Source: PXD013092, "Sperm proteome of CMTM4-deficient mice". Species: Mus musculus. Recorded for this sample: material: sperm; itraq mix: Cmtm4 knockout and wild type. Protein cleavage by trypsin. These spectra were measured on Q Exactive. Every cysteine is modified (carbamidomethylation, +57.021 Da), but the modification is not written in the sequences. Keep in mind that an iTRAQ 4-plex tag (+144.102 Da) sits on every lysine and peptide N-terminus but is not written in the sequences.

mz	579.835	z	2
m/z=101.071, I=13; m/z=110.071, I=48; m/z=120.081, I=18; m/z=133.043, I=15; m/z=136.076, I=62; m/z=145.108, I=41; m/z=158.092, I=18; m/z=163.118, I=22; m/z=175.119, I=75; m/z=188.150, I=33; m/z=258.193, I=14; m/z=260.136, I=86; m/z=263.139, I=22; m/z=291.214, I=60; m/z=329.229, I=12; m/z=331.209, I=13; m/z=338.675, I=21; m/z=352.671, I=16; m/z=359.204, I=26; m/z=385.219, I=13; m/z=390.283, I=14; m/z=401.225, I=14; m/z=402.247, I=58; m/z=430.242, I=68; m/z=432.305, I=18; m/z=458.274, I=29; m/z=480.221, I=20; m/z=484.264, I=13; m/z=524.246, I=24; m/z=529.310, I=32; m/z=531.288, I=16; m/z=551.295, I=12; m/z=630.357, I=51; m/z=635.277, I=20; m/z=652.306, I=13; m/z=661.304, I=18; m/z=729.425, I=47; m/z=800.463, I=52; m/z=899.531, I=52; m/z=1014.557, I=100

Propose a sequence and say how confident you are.
DVAVVEGGLR [confident, 99%]

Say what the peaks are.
[(260.14, "b1"), (175.12, "y1"), (430.24, "b3"), (402.25, "y4"), (800.46, "y8"), (899.53, "y9"), (630.36, "y6"), (729.43, "y7"), (145.11, "whole tag"), (529.31, "b4"), (359.20, "b2"), (158.09, "y1-17"), (531.29, "y5"), (331.21, "a2"), (385.22, "y4-17")]

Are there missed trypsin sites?
None.

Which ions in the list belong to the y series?
y1, y4, y5, y6, y7, y8 and y9.

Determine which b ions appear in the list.
b1, b2, b3 and b4.

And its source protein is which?
Superkiller complex protein 2 (Skic2, Q6NZR5), residues 990 to 999; number of other genes with the same peptide: 1.